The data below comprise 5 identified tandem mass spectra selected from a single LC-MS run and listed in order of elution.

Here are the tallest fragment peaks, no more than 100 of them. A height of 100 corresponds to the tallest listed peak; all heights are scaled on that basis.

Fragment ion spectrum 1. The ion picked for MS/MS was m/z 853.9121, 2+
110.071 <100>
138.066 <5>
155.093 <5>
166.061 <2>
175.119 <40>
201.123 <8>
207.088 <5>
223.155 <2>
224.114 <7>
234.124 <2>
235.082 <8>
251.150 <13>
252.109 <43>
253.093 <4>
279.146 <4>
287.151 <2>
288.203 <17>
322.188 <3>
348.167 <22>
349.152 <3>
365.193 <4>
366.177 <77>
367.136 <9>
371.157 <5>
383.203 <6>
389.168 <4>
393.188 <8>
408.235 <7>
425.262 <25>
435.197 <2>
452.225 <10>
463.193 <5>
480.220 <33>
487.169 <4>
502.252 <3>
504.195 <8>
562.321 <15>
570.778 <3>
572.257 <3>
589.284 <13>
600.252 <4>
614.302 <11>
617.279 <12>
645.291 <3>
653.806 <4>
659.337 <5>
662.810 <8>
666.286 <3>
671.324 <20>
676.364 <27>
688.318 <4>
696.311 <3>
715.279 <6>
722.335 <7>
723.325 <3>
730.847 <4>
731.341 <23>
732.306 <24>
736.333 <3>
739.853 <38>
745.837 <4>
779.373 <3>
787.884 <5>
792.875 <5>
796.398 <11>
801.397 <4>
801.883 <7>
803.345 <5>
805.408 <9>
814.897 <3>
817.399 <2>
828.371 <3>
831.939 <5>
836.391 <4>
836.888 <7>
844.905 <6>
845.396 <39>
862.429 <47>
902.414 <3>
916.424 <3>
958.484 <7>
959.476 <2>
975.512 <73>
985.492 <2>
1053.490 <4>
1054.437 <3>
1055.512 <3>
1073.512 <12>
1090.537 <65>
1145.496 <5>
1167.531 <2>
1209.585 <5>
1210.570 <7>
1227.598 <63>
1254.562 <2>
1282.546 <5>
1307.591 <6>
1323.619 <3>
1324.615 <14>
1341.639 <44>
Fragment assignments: 175.119 y1 +R | 288.203 y2 +L | 425.262 y3 +H | 562.321 y4 +H | 676.364 y5 +N | 805.408 y6 +E | 862.429 y7 +G | 975.512 y8 +L | 1090.537 y9 +D | 1227.598 y10 +H | 614.302 y10 2+ | 1341.639 y11 +N | 671.324 y11 2+ | 739.853 y12 2+ +H | 796.398 y13 2+ +L | 366.177 b3 +DLH | 480.220 b4 +N | 617.279 b5 +H | 732.306 b6 +D | 845.396 b7 +L | 902.414 b8 +G | 1145.496 b10 +EN | 1282.546 b11 +H | 408.235 y3-NH3 | 659.337 y5-NH3 | 958.484 y8-NH3 | 1073.512 y9-NH3 | 1209.585 y10-H2O | 1210.570 y10-NH3 | 1323.619 y11-H2O | 1324.615 y11-NH3 | 662.810 y11-NH3 2+ | 730.847 y12-H2O 2+ | 731.341 y12-NH3 2+ | 787.884 y13-NH3 2+ | 348.167 b3-H2O | 463.193 b4-NH3 | 600.252 b5-NH3 | 715.279 b6-NH3 | 828.371 b7-NH3 | 201.123 a2 | 452.225 a4 | 589.284 a5 | 817.399 a7 | 1254.562 a11 | 844.905 precursor-H2O 2+ | 223.155 int. LH-CO | 224.114 int. HN-CO | 251.150 int. LH | 252.109 int. HN | 253.093 int. HD | 365.193 int. LHN | 367.136 int. NHD | 389.168 int. HNH | 502.252 int. LHNH | 504.195 int. HNHD | 110.071 imm(H)
Best hit: DLHNHDLGENHHLR (confidence 0.99)
Share of listed intensity explained: 86%
Protein's organism: Homo sapiens

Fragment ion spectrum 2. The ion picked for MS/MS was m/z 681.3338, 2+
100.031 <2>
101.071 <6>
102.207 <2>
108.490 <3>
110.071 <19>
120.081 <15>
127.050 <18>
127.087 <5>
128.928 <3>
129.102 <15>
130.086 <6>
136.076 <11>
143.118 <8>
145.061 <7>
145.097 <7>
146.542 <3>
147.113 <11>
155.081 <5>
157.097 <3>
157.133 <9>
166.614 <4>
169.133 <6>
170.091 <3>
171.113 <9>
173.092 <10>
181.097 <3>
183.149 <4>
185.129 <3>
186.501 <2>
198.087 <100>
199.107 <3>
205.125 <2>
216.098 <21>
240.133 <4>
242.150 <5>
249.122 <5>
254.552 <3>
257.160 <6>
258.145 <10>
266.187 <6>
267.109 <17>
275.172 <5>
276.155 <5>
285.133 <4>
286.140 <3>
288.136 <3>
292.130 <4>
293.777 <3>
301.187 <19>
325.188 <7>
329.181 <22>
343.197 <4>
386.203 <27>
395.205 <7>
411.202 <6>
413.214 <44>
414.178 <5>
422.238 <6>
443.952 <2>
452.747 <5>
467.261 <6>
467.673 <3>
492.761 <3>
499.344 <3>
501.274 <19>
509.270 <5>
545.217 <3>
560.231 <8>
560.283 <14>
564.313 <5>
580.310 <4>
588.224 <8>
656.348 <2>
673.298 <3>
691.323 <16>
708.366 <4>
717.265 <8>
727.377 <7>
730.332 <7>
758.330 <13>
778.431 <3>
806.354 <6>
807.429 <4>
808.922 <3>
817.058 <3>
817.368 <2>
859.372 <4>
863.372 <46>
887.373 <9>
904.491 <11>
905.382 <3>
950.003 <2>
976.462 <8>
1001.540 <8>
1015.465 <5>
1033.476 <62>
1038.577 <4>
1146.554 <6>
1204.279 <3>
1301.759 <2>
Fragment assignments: 147.113 y1 +K | 276.155 y2 +E | 413.214 y3 +H | 560.283 y4 +F | 691.323 y5 +M | 806.354 y6 +D | 863.372 y7 +G | 976.462 y8 +I | 1033.476 y9 +G | 1146.554 y10 +I | 145.061 b1 +(carb)-T | 216.098 b2 +A | 329.181 b3 +I | 386.203 b4 +G | 129.102 y1-H2O | 130.086 y1-NH3 | 258.145 y2-H2O | 395.205 y3-H2O | 1015.465 y9-H2O | 198.087 b2-H2O | 301.187 a3 | 143.118 int. IG-CO | 157.133 int. AI-CO | 171.113 int. IG | 185.129 int. AI | 242.150 int. AIG | 267.109 int. HE | 285.133 int. FH | 286.140 int. IGD | 414.178 int. FHE | 545.217 int. MFHE | 110.071 imm(H) | 120.081 imm(F)
Best hit: (carb)-TAIGIGDMFHEK (confidence 0.99)
Share of listed intensity explained: 62%
Protein's organism: Homo sapiens

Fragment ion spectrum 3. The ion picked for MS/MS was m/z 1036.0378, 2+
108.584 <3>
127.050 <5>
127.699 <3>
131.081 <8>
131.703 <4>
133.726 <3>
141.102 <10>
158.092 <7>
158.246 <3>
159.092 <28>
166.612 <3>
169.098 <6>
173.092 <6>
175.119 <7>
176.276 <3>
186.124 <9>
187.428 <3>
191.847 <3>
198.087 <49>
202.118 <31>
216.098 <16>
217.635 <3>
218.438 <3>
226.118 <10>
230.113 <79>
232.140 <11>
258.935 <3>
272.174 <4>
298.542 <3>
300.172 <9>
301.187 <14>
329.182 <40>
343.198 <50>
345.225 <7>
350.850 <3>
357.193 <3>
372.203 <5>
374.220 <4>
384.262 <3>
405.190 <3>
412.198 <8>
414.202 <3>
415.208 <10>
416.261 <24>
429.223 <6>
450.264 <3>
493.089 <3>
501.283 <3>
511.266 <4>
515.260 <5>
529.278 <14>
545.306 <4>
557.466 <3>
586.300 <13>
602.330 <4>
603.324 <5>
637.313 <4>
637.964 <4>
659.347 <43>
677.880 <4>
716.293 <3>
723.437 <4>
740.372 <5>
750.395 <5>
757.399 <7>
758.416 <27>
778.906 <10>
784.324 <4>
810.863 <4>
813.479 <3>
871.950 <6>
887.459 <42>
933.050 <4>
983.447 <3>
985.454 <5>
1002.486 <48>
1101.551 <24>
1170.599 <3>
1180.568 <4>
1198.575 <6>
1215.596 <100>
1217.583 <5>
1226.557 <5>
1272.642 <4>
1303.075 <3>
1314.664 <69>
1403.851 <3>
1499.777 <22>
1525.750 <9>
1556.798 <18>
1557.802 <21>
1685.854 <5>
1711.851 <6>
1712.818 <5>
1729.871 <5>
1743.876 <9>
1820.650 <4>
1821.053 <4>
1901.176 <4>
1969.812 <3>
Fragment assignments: 175.119 y1 +R | 232.140 y2 +G | 345.225 y3 +L | 416.261 y4 +A | 545.306 y5 +E | 602.330 y6 +G | 659.347 y7 +G | 758.416 y8 +V | 887.459 y9 +E | 1002.486 y10 +D | 1101.551 y11 +V | 1215.596 y12 +N | 1314.664 y13 +V | 1499.777 y15 +GK | 750.395 y15 2+ | 1685.854 y16 +W | 158.092 y1-NH3 | 985.454 y10-NH3 | 1198.575 y12-NH3 | 173.092 int. TA | 186.124 int. GK | 272.174 int. LW-CO | 300.172 int. LW | 357.193 int. LWG | 372.203 int. WGK | 159.092 imm(W)
Best hit: VTALWGKVNVDEVGGEALGR at M+1 (confidence 0.90)
Share of listed intensity explained: 45%
Protein's organism: Homo sapiens

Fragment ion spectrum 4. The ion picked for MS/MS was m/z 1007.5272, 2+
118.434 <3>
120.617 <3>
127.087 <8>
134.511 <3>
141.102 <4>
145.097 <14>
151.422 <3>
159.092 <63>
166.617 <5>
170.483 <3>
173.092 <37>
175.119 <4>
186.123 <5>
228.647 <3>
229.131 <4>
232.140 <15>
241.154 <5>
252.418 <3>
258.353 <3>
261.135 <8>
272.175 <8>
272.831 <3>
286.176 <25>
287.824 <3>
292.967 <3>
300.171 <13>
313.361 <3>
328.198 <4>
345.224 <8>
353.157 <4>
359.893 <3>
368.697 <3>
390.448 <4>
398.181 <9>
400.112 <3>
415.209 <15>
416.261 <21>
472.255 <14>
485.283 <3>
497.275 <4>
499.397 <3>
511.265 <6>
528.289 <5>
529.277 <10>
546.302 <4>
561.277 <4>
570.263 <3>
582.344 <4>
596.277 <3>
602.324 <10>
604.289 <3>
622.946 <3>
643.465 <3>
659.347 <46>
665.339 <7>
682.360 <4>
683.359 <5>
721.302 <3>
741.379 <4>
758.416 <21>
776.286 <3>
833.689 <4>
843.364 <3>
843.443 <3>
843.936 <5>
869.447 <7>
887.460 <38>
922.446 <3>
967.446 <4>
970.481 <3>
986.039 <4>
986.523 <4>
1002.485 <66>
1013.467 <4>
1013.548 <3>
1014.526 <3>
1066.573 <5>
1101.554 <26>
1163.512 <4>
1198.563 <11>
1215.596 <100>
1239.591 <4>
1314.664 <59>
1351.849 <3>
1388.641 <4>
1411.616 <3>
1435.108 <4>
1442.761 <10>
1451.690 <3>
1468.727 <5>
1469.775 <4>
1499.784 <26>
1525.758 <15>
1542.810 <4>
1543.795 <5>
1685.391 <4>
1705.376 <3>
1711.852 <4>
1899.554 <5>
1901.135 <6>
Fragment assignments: 175.119 y1 +R | 232.140 y2 +G | 345.224 y3 +L | 416.261 y4 +A | 602.324 y6 +GE | 659.347 y7 +G | 758.416 y8 +V | 887.460 y9 +E | 1002.485 y10 +D | 1101.554 y11 +V | 1215.596 y12 +N | 1314.664 y13 +V | 173.092 b2 +TA | 286.176 b3 +L | 472.255 b4 +W | 529.277 b5 +G | 328.198 y3-NH3 | 869.447 y9-H2O | 1198.563 y12-NH3 | 1468.727 y14-NH3 | 1525.758 y15-NH3 | 1711.852 y16-NH3 | 511.265 b5-H2O | 682.360 b6-H2O | 1239.591 b11-NH3 | 145.097 a2 | 229.131 int. GK(carb) | 272.175 int. LW-CO | 300.171 int. LW | 415.209 int. WGK(carb) | 528.289 int. LWGK(carb) | 159.092 imm(W)
Best hit: TALWGK(carb)VNVDEVGGEALGR (confidence 0.99)
Share of listed intensity explained: 70%
Protein's organism: Homo sapiens

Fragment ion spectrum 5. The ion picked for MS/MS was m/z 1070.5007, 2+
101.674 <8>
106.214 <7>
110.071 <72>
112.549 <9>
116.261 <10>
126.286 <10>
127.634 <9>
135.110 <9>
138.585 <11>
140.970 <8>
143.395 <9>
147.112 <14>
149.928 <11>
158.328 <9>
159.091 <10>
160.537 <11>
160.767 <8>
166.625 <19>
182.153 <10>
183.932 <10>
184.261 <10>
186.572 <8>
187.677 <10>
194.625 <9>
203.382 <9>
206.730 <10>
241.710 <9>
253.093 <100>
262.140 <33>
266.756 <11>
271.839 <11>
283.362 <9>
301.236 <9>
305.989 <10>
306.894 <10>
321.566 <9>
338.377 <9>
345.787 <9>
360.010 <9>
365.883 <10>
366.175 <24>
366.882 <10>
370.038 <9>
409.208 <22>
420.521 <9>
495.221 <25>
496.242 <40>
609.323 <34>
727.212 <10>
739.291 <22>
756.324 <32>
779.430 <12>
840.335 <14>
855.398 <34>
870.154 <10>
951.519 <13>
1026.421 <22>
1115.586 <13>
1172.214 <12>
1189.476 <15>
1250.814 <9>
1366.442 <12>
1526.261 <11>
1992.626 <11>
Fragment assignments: 147.112 y1 +K | 262.140 y2 +D | 409.208 y3 +F | 496.242 y4 +S | 609.323 y5 +L | 779.430 y7 +GI | 951.519 y9 +AT | 253.093 b2 +HD | 366.175 b3 +L | 495.221 b4 +E | 739.291 b6 +ED | 840.335 b7 +T | 1026.421 b8 +W | 1189.476 b9 +Y | 110.071 imm(H) | 159.091 imm(W)
Best hit: HDLEEDTWYATGILSFDK (confidence 0.99)
Share of listed intensity explained: 47%
Protein's organism: Homo sapiens

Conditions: Species of origin: Homo sapiens. Sample conditions: clinical group: histologically normal; time: adult; material: lung; extract: basic reversed-phase peptide fractionation; method: basic reversed-phase fractionation, LTQ Orbitrap Velos; fraction: 23. Fragmentation was done with HCD.